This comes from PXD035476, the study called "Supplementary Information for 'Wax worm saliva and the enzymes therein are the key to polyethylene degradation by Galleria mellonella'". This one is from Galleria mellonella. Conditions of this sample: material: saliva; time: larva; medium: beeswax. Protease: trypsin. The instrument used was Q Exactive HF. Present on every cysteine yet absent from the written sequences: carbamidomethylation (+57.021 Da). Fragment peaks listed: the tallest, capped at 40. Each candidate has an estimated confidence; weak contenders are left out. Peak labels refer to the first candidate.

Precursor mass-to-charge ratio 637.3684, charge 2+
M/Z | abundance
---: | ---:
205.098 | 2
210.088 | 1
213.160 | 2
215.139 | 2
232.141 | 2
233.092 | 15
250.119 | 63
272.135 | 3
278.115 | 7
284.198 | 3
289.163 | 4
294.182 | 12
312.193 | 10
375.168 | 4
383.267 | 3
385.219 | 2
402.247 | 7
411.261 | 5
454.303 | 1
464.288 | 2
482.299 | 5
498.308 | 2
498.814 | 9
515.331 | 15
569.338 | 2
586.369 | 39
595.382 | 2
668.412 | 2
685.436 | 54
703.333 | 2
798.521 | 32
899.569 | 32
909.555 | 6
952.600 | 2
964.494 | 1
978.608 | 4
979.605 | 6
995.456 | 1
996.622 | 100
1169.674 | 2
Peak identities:
internal IV: 213.160
internal TI: 215.139
a2+: 250.119
y2-NH3+: 272.135
b2+: 278.115
internal IVA: 284.198
y2+: 289.163
internal PTI-H2O: 294.182
internal PTI: 312.193
b3+: 375.168
y3-NH3+: 385.219
y3+: 402.247
internal PTIV: 411.261
internal PTIVA: 482.299
y4-NH3+: 498.308
y9++: 498.814
y4+: 515.331
y5-NH3+: 569.338
y5+: 586.369
internal PTIVAL: 595.382
y6-NH3+: 668.412
y6+: 685.436
y7+: 798.521
y8+: 899.569
y9-H2O+: 978.608
y9+: 996.622
Matches:
1. NYPTIVALLNR	0.99
PTMs: none
Formula: C58H96N16O16
Calculated mass: 1272.7190 Da
Precursor mass error: +2.5 ppm
Matched intensity: 90%
Cleavages seen: 8 of 10
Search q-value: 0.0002
Taxon: Galleria mellonella
Measured neutral mass: 1272.722 Da
Order not shown by the fragments: N1-Y2, N10-R11